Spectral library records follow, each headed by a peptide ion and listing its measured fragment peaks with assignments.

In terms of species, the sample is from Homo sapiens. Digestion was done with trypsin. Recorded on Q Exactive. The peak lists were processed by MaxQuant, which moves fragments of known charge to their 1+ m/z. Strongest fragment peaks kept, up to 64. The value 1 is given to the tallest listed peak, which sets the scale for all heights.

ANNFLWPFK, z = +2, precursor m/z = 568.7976
141.065 | 0.087
143.117 | 0.014
147.112 | 0.116 y1+
151.556 | 0.011
158.092 | 0.032 a2+
159.090 | 0.086 Imm-W
169.060 | 0.116 b2-NH3+
183.114 | 0.013
186.087 | 0.237 b2+
193.862 | 0.012
200.443 | 0.012
205.123 | 0.012
217.132 | 0.099 int(PF-CO)
229.092 | 0.023 int(NN)
233.165 | 0.023 int(FL-CO)
234.123 | 0.065 int(NF-CO)
245.127 | 0.108 int(PF)
255.112 | 0.015
261.159 | 0.016 int(FL)
262.118 | 0.037 int(NF)
274.190 | 0.014
283.103 | 0.069 b3-NH3+
294.180 | 0.103 y2+
300.128 | 0.083 b3+
318.177 | 0.017
331.135 | 0.019
359.135 | 0.024
367.234 | 0.019
373.222 | 0.022 y3-H2O+
375.201 | 0.092 int(NFL)
376.159 | 0.024 int(NNF)
385.147 | 0.122
391.232 | 1.000 y3+
402.177 | 0.033
419.201 | 0.025 a4+
430.170 | 0.023 b4-NH3+
447.196 | 0.036 b4+
452.755 | 0.017
453.215 | 0.028
498.235 | 0.098
515.263 | 0.029
526.229 | 0.026
528.237 | 0.018
551.774 | 0.022
559.305 | 0.020 y4-H2O+
560.282 | 0.102 b5+
577.311 | 0.511 y4+
618.306 | 0.021
690.396 | 0.193 y5+
837.461 | 0.219 y6+
848.460 | 0.023
928.503 | 0.028
934.476 | 0.036 y7-NH3+
951.504 | 0.147 y7+
952.521 | 0.034
1048.493 | 0.021
1076.514 | 0.027
1143.990 | 0.022
P(correct): 99%

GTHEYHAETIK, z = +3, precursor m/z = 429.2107
141.791 | 0.026
147.112 | 0.261 y1+
170.059 | 0.057
171.148 | 0.035
173.127 | 0.192
175.118 | 0.186
187.088 | 0.050
187.142 | 0.051
198.057 | 0.072
203.085 | 0.040
208.952 | 0.037
213.085 | 0.037
260.196 | 0.059 y2+
267.108 | 0.086 int(HE)
279.082 | 0.047
284.118 | 0.178
296.135 | 0.040 b3+
302.133 | 0.064 int(AET)
328.171 | 0.049
349.156 | 0.309
361.244 | 0.047 y3+
363.153 | 0.254 b6++
363.649 | 0.048
372.695 | 0.045
396.677 | 0.063
398.670 | 0.069 b7++
399.175 | 0.070 b7++ 13C
402.857 | 0.067
411.847 | 0.058
423.204 | 0.063 parent-H2O+++
447.230 | 0.161
518.277 | 0.059
561.323 | 0.215 y5+
564.279 | 0.060 y9++
578.270 | 0.351
588.237 | 0.050 b5+
647.324 | 0.090
655.336 | 0.066
725.311 | 0.146
855.486 | 1.000
861.445 | 0.107 y7+
868.354 | 0.122
925.381 | 0.325 b8+
1008.417 | 0.360 b9-H2O+
1026.426 | 0.116 b9+
1127.543 | 0.518 y9+
P(correct): 99%

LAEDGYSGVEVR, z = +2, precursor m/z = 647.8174
141.936 | 0.059
157.133 | 0.448 a2+
167.444 | 0.045
173.092 | 0.058 int(AE-CO)
175.118 | 0.127 y1+
185.128 | 0.435 b2+
188.728 | 0.044
201.087 | 0.066 int(AE)
213.158 | 0.056
221.128 | 0.048
235.143 | 0.531
263.137 | 0.477
274.186 | 0.219 y2+
286.137 | 0.064 int(GVE)
295.307 | 0.049
304.300 | 0.050
314.170 | 0.078 b3+
369.443 | 0.058
403.229 | 0.086 y3+
450.717 | 0.106
559.320 | 0.429 y5+
723.610 | 0.064
809.420 | 0.245 y7+
843.507 | 0.099
866.436 | 1.000 y8+
981.463 | 0.957 y9+
1014.102 | 0.074
1092.494 | 0.082 y10-H2O+
1110.503 | 0.787 y10+
1181.546 | 0.317 y11+
P(correct): 99%

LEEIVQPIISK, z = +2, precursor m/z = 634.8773
141.102 | 0.040
144.437 | 0.037
147.112 | 0.099 y1+
153.028 | 0.034
159.091 | 0.087
161.091 | 0.036
173.128 | 0.222 int(IS-CO)
175.119 | 0.047
179.676 | 0.045
183.147 | 0.064 int(PI-CO)
185.164 | 0.073
186.123 | 0.088
197.127 | 0.076
199.180 | 0.048
200.139 | 0.052 int(VQ-CO)
201.123 | 0.056 int(IS)
211.145 | 0.070 int(PI)
215.139 | 0.790 a2+
228.133 | 0.207 int(VQ)
234.144 | 0.116 y2+
237.120 | 0.049
242.148 | 0.074
243.133 | 0.828 b2+
259.091 | 0.052 int(EE)
277.154 | 0.094
324.191 | 0.057
324.226 | 0.055 int(PII)
334.648 | 0.055
341.216 | 0.080 int(IVQ)
347.227 | 0.079 y3+
356.192 | 0.097
356.861 | 0.050
357.249 | 0.065
364.231 | 0.052
372.175 | 0.764 b3+
390.240 | 0.062
402.197 | 0.054
525.494 | 0.062
535.782 | 0.076
557.100 | 0.064
557.366 | 1.000 y5+
569.379 | 0.078
630.348 | 0.065
667.407 | 0.070 y6-H2O+
668.400 | 0.287 y6-NH3+
685.423 | 0.257 y6+
718.411 | 0.068
784.485 | 0.676 y7+
793.405 | 0.070
865.477 | 0.539
890.427 | 0.071
897.579 | 0.299 y8+
1026.611 | 0.562 y9+
1027.627 | 0.090
1039.502 | 0.068
1155.678 | 0.082 y10+
P(correct): 99%